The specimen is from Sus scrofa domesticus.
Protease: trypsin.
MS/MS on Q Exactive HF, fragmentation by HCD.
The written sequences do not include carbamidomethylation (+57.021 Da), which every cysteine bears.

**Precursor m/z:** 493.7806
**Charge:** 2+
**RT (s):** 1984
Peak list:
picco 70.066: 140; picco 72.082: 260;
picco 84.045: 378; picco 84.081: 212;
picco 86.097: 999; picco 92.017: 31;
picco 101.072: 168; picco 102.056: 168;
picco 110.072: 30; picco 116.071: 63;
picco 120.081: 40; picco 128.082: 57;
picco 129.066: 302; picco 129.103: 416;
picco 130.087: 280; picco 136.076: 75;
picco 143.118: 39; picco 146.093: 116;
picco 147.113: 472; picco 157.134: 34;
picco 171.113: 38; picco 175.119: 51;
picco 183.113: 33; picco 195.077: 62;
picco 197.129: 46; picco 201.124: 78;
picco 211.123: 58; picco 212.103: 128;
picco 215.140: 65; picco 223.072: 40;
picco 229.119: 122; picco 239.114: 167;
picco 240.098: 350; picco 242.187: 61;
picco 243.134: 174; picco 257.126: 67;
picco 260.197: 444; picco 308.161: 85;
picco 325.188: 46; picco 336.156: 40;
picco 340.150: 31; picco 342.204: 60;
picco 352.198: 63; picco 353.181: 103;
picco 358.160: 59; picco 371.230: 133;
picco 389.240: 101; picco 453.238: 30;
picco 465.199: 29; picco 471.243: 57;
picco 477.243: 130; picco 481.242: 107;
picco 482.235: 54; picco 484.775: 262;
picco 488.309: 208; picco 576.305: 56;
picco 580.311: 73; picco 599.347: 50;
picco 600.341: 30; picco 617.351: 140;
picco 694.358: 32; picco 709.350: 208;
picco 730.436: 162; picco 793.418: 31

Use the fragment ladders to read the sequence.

For the precursor at m/z 493.7806 in charge state 2+, the neutral mass is 985.547 Da.

y series, C-terminal residue first, counted from water plus a proton (19.018):
y1 147.113: +128.095 = K
y2 260.197: +113.084 = L/I
y3 389.240: +129.043 = E
y4 488.309: +99.069 = V
y5 617.351: +129.042 = E
y6 730.436: +113.085 = L/I
MH+ - last y ion: 256.12 = possibly Q + Q

Sequence with mass gaps: (256.12 Da)LEVELK. I and L are not distinguished.

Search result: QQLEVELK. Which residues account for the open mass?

QQ weighs 256.117, for the gap of 256.12.
The whole peptide comes to 985.544 Da, against 985.547 measured.

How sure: almost certain
Explained peaks: 147.113 -> y1+ +K, 260.197 -> y2+ +L, 389.240 -> y3+ +E, 488.309 -> y4+ +V, 617.351 -> y5+ +E, 730.436 -> y6+ +L, 257.126 -> b2+ +QQ, 129.103 -> y1-H2O+, 130.087 -> y1-NH3+, 242.187 -> y2-H2O+, 371.230 -> y3-H2O+, 599.347 -> y5-H2O+, 239.114 -> b2-H2O+, 240.098 -> b2-NH3+, 352.198 -> b3-H2O+, 353.181 -> b3-NH3+, 481.242 -> b4-H2O+, 580.311 -> b5-H2O+, 709.350 -> b6-H2O+, 101.072 -> a1+, 484.775 -> p-H2O++, 201.124 -> internal-EV-CO, 215.140 -> internal-LE-CO, 229.119 -> internal-EV, 243.134 -> internal-LE, 340.150 -> internal-EVE-H2O, 342.204 -> internal-LEV, 358.160 -> internal-EVE, 471.243 -> internal-LEVE, 72.082 -> V immonium, 84.045 -> E-H2O immonium, 84.081 -> K-NH3 immonium, 86.097 -> L/I immonium, 102.056 -> E immonium